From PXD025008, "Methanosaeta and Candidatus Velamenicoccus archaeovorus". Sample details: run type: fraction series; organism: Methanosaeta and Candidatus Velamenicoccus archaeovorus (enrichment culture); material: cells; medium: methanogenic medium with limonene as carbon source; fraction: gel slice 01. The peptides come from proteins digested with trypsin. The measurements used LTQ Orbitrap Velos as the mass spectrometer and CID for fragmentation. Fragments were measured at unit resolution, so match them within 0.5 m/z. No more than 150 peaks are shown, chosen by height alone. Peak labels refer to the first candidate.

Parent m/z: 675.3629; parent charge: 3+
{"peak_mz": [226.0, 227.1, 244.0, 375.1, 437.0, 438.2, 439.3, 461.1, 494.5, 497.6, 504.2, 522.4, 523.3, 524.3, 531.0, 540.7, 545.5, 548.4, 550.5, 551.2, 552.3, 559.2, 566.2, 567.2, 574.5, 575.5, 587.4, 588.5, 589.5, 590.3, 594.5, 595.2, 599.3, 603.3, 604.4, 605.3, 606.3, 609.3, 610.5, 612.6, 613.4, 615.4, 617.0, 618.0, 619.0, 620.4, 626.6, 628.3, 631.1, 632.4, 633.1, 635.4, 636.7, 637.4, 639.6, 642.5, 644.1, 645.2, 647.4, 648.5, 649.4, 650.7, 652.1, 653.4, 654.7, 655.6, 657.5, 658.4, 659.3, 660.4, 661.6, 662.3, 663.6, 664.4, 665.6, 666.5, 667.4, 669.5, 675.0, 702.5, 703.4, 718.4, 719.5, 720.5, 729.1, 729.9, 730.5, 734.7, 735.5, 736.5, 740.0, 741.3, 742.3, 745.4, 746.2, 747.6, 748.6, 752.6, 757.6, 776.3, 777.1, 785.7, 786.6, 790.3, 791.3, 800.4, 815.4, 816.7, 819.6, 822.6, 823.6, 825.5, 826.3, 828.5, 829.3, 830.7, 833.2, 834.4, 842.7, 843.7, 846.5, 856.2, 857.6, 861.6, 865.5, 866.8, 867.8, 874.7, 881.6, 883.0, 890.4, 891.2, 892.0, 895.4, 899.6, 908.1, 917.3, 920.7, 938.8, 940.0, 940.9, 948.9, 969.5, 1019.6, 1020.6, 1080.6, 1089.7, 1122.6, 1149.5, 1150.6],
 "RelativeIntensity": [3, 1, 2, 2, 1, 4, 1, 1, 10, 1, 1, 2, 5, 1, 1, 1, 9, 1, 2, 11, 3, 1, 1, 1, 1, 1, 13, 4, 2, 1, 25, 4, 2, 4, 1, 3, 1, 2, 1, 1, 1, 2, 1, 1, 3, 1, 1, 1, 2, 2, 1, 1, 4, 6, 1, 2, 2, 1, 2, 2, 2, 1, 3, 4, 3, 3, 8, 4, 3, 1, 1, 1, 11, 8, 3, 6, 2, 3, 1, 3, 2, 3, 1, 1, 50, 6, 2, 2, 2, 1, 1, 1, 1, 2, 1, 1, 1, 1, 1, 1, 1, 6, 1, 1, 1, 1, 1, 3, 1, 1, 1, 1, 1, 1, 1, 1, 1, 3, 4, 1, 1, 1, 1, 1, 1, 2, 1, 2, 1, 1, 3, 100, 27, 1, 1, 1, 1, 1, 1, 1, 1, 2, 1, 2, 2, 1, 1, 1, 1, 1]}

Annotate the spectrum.
375.1 → y3+ +TVR
603.3 → y5+ +VE
718.4 → y6+ +D
494.5 → y8++ +IR
587.4 → y10++ +GE
729.1 → y13++ +IAV
785.7 → y14++ +I
842.7 → y15++ +N
891.2 → y16++ +P
594.5 → y16+++
244.0 → b2+ +QD
663.6 → y12-H2O++
226.0 → b2-H2O+
551.2 → b5-NH3+
1019.6 → b10-H2O+
669.5 → prec-H2O+++
552.3 → b5-NH3+ M+1
604.4 → y5+ M+1
719.5 → y6+ M+1
1020.6 → b10-H2O+ M+1

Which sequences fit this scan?
  QDPNIIAVGEIRDVETVR, near certain

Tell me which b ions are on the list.
b2.

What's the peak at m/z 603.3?
Peak m/z 603.3 -> y5+: the last 5 residues (VETVR), charge 1+.